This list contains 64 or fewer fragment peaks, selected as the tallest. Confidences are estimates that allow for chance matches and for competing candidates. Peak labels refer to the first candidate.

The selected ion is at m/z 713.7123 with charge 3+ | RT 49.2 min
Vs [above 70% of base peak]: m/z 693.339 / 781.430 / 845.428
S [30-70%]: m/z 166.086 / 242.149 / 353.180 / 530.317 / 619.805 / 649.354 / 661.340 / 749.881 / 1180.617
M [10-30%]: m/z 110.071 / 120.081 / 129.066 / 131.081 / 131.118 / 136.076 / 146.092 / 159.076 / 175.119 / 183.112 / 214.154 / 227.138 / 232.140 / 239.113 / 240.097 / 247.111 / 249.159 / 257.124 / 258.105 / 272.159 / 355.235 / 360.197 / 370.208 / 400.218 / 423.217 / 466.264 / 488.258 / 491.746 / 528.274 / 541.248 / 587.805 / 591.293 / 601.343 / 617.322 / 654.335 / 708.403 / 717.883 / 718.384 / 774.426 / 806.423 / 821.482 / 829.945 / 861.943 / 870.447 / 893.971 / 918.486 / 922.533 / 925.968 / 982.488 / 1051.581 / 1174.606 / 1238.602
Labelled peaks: 175.119 y1; 232.140 y2; 360.197 y3; 488.258 y4; 601.343 y5; 845.428 y7; 423.217 y7 2+; 982.488 y8; 491.746 y8 2+; 591.293 y10 2+; 1238.602 y11; 619.805 y11 2+; 693.339 y12 2+; 749.881 y13 2+; 806.423 y14 2+; 870.447 y15 2+; 159.076 b2; 272.159 b3; 400.218 b4; 528.274 b5; 781.430 y7-CH4SO; 918.486 y8-CH4SO; 1174.606 y11-CH4SO; 587.805 y11-CH4SO 2+; 661.340 y12-CH4SO 2+; 717.883 y13-CH4SO 2+; 774.426 y14-CH4SO 2+; 861.943 y15-NH3 2+; 925.968 y16-NH3 2+; 131.081 a2; 257.124 int. GAQ; 355.235 int. QLL; 370.208 int. IQQ; 110.071 Imm-H; 120.081 Imm-F; 718.384 y13-CH4SO 2+ iso1
Proposed sequence: SAIQQLLFGAQHPM(ox)LQQGR
P(correct): 99%
Calculated mass: 2138.1055 Da; Mass error: +4.5 ppm; Explained intensity: 61%; Backbone bonds with an ion: 15 of 18; Precursor neutral mass: 2138.115 Da; Residues the ladder does not order: S1-A2, A10-Q11, P13-M14

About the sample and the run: Proteins were digested with trypsin. MS2 spectra: HCD, acquired on Q Exactive.